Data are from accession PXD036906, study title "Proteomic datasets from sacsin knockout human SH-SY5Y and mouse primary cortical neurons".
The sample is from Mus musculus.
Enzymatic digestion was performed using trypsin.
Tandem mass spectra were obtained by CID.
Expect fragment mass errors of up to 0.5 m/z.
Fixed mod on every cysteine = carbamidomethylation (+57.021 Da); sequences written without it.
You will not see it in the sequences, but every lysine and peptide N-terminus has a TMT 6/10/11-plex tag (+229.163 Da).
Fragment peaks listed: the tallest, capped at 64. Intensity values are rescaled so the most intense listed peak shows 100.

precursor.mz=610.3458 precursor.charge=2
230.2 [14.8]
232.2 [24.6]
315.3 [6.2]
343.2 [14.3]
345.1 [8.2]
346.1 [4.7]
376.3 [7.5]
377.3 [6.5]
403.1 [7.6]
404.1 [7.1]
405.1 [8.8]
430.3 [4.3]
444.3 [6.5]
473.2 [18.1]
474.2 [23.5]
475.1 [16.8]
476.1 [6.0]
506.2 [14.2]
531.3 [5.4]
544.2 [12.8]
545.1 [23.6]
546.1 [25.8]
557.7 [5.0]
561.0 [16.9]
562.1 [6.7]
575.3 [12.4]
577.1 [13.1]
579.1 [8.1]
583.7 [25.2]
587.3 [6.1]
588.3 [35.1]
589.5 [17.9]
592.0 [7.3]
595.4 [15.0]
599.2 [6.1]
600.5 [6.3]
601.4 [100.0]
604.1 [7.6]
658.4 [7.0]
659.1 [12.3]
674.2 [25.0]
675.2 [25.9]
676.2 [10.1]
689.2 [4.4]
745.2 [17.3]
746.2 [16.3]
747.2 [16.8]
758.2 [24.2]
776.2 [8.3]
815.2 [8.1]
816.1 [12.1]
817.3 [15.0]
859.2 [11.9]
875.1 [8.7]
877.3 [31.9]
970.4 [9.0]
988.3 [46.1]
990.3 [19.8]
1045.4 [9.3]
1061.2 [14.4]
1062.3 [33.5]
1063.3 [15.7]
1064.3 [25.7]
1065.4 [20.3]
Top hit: LTSQVTEGR
Posterior probability: 0.99
Modified residues: only the fixed ones; Molecular formula: C48[13C]4H91N14[15N]O18; Share of listed intensity explained: 31%; From protein: Mediator of DNA damage checkpoint protein 1 (Mdc1, Q5PSV9); Organism: Mus musculus; Measured neutral mass: 1218.677 Da
Fragment ions: 343.2 -> b1, 345.1 -> y6 2+, 444.3 -> b2, 531.3 -> b3, 561.0 -> y5, 562.1 -> y5 isotope, 601.4 -> prec-H2O 2+, 659.1 -> b4, 689.2 -> y6, 758.2 -> b5, 776.2 -> y7, 859.2 -> b6 or y8-H2O, 877.3 -> y8, 970.4 -> b7-H2O, 988.3 -> b7, 1045.4 -> b8